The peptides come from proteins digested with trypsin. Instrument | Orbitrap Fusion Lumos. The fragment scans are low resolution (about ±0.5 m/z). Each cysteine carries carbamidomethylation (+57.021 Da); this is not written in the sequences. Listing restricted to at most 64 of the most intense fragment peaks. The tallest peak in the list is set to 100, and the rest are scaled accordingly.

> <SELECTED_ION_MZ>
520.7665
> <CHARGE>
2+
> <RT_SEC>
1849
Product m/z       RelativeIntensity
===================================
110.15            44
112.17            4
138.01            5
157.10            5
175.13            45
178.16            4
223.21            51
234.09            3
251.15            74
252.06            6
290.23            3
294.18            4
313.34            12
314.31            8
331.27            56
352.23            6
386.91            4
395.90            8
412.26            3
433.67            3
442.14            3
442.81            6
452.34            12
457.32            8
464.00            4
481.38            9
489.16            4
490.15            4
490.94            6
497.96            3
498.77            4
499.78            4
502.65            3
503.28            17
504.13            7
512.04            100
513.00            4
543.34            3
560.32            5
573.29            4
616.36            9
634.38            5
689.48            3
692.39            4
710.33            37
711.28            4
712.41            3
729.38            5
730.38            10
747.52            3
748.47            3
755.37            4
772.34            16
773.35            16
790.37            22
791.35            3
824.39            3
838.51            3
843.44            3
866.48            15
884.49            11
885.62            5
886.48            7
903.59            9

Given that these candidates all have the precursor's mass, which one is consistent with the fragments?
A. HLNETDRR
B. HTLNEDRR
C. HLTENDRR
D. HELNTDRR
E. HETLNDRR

C, which is HLTENDRR.

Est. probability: 99%
Peaks accounted for: {"512.04": "prec-H2O++", "251.15": "b2+", "331.27": "y2+", "223.21": "a2+", "175.13": "y1+", "710.33": "b6+", "790.37": "y6+", "772.34": "y6-H2O+", "866.48": "b7+", "452.34": "y7++", "313.34": "y2-H2O+", "903.59": "y7+", "481.38": "b4+", "886.48": "y7-NH3+", "352.23": "b3+", "560.32": "y4+", "157.10": "y1-H2O+", "692.39": "b6-H2O+", "711.28": "b6+ isotope", "543.34": "y4-NH3+", "689.48": "y5+", "791.35": "y6+ isotope"}